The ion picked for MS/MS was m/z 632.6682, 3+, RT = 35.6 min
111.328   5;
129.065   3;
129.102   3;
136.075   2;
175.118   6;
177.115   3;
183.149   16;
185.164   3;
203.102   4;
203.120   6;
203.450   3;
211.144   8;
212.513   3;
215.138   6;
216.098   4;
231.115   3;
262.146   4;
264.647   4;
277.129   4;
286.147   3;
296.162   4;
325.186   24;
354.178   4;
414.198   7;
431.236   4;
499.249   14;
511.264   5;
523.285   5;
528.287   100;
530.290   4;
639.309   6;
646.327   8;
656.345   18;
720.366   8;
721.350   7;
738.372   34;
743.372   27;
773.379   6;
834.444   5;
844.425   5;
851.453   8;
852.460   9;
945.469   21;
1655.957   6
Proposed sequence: PINPTSQIVTTSQPQQR with an M+1 precursor - good, 90%
Modifications: none; Elemental formula: C80H135N25O28; Monoisotopic mass: 1893.9908 Da; Share of listed intensity explained: 77%; Cleavages seen: 12 of 16; Protein match: Protein lin-54 homolog (LIN54, Q6MZP7); Location: 419-435; Neutral mass: 1894.983 Da (M+1 peak); Residues whose order the peaks leave open: P1-I2, P4-T5, S6-Q7
Assigned peaks:
111.328   5 [?];
129.065   3 [?];
129.102   3 [?];
136.075   2 [?];
175.118   6 [y1];
177.115   3 [?];
183.149   16 [a2];
185.164   3 [?];
203.102   4 [internal TT];
203.120   6 [?];
203.450   3 [?];
211.144   8 [b2];
212.513   3 [?];
215.138   6 [?];
216.098   4 [internal SQ];
231.115   3 [?];
262.146   4 [?];
264.647   4 [y4^2];
277.129   4 [?];
286.147   3 [y2-17];
296.162   4 [?];
325.186   24 [b3];
354.178   4 [internal QPQ];
414.198   7 [y7-17^2];
431.236   4 [y3];
499.249   14 [?];
511.264   5 [y4-17];
523.285   5 [b5];
528.287   100 [y4];
530.290   4 [?];
639.309   6 [?];
646.327   8 [?];
656.345   18 [y5];
720.366   8 [b7-18];
721.350   7 [b7-17];
738.372   34 [b7];
743.372   27 [y6];
773.379   6 [?];
834.444   5 [?];
844.425   5 [y7];
851.453   8 [b8];
852.460   9 [b8 isotope];
945.469   21 [y8];
1655.957   6 [?]

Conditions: The sample was obtained from Homo sapiens. Proteolysis: trypsin. Fragmentation method: HCD.